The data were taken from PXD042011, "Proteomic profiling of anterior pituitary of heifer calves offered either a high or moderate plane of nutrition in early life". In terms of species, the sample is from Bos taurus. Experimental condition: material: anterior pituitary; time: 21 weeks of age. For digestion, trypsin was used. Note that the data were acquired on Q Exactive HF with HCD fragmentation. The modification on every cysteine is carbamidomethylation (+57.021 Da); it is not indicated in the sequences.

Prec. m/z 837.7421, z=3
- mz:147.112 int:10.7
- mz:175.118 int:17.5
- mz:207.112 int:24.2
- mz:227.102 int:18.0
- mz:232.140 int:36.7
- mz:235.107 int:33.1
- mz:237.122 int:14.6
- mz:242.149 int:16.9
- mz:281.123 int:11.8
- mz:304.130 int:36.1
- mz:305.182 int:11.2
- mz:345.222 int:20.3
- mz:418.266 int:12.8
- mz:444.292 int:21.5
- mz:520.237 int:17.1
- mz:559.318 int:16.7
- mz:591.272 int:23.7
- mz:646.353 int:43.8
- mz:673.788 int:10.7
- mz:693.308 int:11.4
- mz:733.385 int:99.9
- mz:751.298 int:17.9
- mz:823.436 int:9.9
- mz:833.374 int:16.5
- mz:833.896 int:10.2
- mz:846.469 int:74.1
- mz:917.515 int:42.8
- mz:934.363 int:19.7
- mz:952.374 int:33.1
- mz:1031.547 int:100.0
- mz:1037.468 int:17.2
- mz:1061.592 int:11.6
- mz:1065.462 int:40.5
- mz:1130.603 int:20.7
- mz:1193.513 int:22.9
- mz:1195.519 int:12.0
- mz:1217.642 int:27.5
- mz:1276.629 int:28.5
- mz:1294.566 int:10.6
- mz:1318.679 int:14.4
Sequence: RTMMACGGSIQTSVNALSSDVLGR
Probability correct: 0.99
Other possibilities: -
Formula: C100H175N33O36S3; Monoisotopic mass: 2510.2040 Da; Protein match: T-complex protein 1 subunit eta (CCT7, Q2NKZ1); Residues: 321-344; Taxon: Bos taurus
Explained peaks:
m/z 1031.547: y10
m/z 733.385: y7
m/z 846.469: y8
m/z 646.353: y6
m/z 917.515: y9
m/z 1065.462: b10
m/z 232.140: y2
m/z 952.374: b9
m/z 1217.642: y12
m/z 591.272: b5
m/z 1193.513: b11
m/z 444.292: y4
m/z 1130.603: y11
m/z 345.222: y3
m/z 934.363: b9-H2O
m/z 751.298: b6
m/z 175.118: y1
m/z 1037.468: a10
m/z 520.237: b4
m/z 242.149: int. IQ
m/z 559.318: y5
m/z 833.374: b16²⁺
m/z 1318.679: y13
m/z 1294.566: b12